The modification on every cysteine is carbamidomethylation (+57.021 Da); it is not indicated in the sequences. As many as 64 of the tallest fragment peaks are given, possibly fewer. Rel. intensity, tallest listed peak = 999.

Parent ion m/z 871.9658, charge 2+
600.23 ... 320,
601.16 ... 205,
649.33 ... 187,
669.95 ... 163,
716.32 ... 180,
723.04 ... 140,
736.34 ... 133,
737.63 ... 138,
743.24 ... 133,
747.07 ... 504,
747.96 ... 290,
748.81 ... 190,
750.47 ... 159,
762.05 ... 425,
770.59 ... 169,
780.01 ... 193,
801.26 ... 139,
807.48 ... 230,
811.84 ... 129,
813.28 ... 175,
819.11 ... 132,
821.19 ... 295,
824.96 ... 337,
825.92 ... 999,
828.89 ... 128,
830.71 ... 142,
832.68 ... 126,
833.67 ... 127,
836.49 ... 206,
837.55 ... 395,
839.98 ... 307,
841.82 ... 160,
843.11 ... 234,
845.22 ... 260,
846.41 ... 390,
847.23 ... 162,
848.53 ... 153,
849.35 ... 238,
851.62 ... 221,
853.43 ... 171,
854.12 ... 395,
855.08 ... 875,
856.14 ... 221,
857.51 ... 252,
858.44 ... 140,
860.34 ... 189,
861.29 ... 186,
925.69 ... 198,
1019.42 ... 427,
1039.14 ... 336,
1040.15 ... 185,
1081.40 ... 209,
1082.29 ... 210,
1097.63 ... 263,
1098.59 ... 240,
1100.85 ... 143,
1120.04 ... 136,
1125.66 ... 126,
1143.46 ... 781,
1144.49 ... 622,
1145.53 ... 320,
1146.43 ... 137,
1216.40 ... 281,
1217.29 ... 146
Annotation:
860.34 y8
600.23 y6 or b5
1143.46 y11 or b10
Candidates:
1. KEWGVPADLFGTLPGR (very likely)
Modifications: none
Chemical formula: C81H123N21O22
Precursor error: +1.1 ppm
Share of listed intensity explained: 8%
Bond coverage: 1 of 15
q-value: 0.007
Precursor neutral mass: 1741.917 Da

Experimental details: The protease here was trypsin. Ions fragmented via CID. Fragment tolerance: 0.5 m/z.